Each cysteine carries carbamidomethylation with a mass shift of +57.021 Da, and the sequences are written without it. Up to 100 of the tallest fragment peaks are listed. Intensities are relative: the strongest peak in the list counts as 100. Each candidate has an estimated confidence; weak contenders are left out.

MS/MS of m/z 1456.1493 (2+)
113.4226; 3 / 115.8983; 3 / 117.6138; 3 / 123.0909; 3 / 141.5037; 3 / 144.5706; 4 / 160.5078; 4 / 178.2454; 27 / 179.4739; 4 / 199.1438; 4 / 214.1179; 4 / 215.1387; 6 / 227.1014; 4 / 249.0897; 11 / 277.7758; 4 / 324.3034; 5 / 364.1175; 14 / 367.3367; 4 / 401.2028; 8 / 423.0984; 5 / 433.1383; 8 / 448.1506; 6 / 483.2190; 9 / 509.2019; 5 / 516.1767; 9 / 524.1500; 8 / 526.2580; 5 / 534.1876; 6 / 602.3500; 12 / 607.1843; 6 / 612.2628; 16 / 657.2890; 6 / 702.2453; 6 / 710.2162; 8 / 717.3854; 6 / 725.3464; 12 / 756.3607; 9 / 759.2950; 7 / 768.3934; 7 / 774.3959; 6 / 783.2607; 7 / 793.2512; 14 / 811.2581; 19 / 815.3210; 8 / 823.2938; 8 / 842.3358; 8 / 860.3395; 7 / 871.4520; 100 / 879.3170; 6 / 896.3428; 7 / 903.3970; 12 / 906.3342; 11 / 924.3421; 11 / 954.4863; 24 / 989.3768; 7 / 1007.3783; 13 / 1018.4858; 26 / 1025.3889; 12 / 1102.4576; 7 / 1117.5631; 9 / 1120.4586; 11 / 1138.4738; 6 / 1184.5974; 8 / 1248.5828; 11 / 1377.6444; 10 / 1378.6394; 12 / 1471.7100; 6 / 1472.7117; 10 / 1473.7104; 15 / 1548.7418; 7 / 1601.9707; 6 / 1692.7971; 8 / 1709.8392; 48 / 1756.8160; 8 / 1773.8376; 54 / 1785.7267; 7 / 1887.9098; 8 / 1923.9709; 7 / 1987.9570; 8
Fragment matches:
y8	871.4520
y16	1773.8376
y16-CH4SO	1709.8392
y9	1018.4858
y9-CH4SO	954.4863
b7	811.2581
internal PGDNVE	612.2628
y13-H2O iso1	1473.7104
b3	364.1175
b7-H2O	793.2512
b9-H2O	1007.3783
y5	602.3500
y12 iso1	1378.6394
b9	1025.3889
b8-H2O	906.3342
y11	1248.5828
b2	249.0897
b10-H2O	1120.4586
b8	924.3421
y13-H2O	1472.7117
y12	1377.6444
internal PGDNV	483.2190
y10	1117.5631
internal TGEI	401.2028
y11-CH4SO	1184.5974
y16-NH3	1756.8160
b4	524.1500
y18	1987.9570
a7	783.2607
y18-CH4SO	1923.9709
a8	896.3428
b8-CH4SO	860.3395
internal IT	215.1387
b5-H2O	607.1843
internal CTGE	448.1506
y7	774.3959
b10	1138.4738
internal PEGIEM	657.2890
internal M[Oxidation]DC	423.0984
internal PE	227.1014
internal NV	214.1179
Putative peptide: TM[Oxidation]DCTGEITLPEGIEMVM[Oxidation]PGDNVEIK [almost certain]
Modified residues: oxidation on M2 and oxidation on M18
Calculated monoisotopic mass: 2910.3007 Da
Mass error: -5.7 ppm
Protein match: Elongation factor Tu (tuf, A0A2G9IHV0)
Location: 336-361
Protein's organism: Prevotella intermedia
Order not shown by the fragments: T1-M2, T5-E7, P11-I14, G20-D21, N22-K26

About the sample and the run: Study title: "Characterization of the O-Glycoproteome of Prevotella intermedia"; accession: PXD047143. Sampled organism(s): Prevotella intermedia ATCC 25611 = DSM 20706. The sample: strain: ATCC 25611. The protease used was trypsin. The mass spectrometer was Orbitrap Fusion Lumos.